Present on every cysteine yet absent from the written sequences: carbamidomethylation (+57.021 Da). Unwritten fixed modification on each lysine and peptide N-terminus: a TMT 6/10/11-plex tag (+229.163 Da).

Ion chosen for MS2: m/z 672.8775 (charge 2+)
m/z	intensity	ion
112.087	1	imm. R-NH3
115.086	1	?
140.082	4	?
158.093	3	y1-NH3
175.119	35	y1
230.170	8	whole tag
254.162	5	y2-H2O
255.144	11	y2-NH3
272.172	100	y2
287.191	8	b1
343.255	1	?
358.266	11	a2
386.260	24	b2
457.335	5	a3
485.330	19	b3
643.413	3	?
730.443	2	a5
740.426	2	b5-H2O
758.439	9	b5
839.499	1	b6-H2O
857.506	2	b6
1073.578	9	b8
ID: GVVWSVTDPR, 99%
Mods: only the fixed ones
Calculated monoisotopic mass: 1343.7400 Da
Mass error: +0.3 ppm
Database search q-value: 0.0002
Protein: Serine/threonine-protein kinase NLK (NLK, Q9UBE8)
Neutral mass: 1343.740 Da

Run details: The biological material was derived from Homo sapiens. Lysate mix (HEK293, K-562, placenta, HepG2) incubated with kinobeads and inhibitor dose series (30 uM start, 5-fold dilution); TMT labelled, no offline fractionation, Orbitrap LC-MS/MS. Conditions of this sample: material: lysate mix of HEK293, K-562, HepG2 cells and placenta; method: kinobeads pull-down, TMT labelled. The protein sample was treated with trypsin for digestion.